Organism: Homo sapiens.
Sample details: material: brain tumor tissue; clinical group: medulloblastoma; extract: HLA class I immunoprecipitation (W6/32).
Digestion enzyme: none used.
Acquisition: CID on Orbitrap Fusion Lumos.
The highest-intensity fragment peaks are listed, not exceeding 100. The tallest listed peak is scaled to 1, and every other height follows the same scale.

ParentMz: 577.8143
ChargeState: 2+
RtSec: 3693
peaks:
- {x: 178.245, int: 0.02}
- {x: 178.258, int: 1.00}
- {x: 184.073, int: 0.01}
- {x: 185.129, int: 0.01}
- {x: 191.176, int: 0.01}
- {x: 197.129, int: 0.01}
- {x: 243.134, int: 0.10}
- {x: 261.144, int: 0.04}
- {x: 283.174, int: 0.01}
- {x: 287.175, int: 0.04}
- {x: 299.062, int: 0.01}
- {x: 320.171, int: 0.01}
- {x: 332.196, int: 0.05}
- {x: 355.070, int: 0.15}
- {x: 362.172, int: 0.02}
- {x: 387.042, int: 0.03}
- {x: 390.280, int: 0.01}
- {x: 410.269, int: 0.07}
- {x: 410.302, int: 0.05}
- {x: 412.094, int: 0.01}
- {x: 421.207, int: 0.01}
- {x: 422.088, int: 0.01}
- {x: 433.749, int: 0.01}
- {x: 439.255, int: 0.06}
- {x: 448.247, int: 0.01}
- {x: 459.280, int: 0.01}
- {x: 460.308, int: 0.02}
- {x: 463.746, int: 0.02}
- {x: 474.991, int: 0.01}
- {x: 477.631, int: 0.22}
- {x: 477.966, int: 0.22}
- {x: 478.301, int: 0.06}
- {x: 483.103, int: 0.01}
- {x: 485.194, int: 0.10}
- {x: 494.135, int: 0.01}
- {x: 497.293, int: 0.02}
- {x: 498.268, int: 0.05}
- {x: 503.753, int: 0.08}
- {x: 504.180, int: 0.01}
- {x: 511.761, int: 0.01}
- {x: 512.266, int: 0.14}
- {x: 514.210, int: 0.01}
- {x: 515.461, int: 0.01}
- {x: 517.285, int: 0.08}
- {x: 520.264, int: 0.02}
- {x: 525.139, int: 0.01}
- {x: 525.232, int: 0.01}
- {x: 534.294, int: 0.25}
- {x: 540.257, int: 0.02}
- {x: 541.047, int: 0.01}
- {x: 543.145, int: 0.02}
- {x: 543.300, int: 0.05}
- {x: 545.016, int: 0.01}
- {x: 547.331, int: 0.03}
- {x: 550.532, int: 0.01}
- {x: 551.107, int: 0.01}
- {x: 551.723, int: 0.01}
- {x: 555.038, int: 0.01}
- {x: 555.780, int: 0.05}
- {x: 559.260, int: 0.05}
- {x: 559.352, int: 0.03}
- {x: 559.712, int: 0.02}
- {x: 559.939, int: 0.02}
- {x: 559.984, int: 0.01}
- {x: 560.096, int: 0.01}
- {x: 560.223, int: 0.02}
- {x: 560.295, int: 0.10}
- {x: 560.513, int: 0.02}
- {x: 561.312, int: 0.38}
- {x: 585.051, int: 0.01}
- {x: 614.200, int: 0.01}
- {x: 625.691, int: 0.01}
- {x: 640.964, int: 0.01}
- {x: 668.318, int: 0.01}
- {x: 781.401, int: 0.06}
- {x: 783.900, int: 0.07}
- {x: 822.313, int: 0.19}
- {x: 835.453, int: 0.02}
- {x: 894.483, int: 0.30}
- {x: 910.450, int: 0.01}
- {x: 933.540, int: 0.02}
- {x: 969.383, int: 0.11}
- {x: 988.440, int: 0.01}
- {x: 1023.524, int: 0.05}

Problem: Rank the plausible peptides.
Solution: YRYGQLIEI
Probability: 98%

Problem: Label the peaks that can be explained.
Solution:
b7: 894.483
b8^2+: 512.266
y2-H2O: 243.134
b8-NH3^2+: 503.753
b6: 781.401
b8: 1023.524
y2: 261.144
b4: 540.257
y7: 835.453
b5: 668.318
b2: 320.171

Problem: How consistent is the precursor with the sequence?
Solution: The error is +0.8 ppm relative to the theoretical m/z of 577.8139.